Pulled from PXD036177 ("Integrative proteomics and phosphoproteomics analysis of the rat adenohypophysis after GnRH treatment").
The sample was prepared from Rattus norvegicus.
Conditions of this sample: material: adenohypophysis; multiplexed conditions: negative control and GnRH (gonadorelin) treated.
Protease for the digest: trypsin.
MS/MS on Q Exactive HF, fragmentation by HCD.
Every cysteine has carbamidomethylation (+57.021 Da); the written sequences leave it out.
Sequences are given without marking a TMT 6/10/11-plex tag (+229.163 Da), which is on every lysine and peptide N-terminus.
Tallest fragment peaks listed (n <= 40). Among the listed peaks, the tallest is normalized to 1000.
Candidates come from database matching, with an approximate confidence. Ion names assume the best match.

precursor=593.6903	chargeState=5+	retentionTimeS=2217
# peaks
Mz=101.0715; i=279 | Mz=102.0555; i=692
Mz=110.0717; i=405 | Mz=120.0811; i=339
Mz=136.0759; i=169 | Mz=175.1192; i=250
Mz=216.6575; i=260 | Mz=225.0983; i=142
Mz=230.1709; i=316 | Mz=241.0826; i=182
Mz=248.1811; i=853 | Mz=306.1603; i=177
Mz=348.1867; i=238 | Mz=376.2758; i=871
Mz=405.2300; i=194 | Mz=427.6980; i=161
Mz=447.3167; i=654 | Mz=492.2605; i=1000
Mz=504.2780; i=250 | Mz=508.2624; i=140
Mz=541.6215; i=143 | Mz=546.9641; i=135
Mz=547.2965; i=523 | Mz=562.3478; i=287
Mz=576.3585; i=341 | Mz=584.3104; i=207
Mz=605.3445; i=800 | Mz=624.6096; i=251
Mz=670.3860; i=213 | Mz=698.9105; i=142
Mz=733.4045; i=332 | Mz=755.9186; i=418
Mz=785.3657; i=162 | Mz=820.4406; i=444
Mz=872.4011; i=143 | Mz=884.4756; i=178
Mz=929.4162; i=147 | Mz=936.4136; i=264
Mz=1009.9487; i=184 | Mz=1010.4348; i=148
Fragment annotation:
mz,ion
376.2758,y1
447.3167,y2
576.3585,y3
348.1867,b4^2
936.4136,b14^2
624.6096,b14^3
1009.9487,b15^2
101.0715,Q immonium
102.0555,E immonium
110.0717,H immonium
120.0811,F immonium
136.0759,Y immonium
230.1709,whole tag
Proposed peptide: VHNDAQNFDYDHDAFLGAEEAK (prob. 90%)
Modifications: only the fixed ones; Precursor mass error: +2.0 ppm; Intensity explained: 38%; Bond coverage: 6 of 21; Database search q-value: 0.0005; Protein match: Calumenin (Calu, O35783); Position in protein: 38-59; Organism: Rattus norvegicus; Precursor neutral mass: 2963.415 Da; Order not shown by the fragments: V1-D4, A5-A14, L16-E19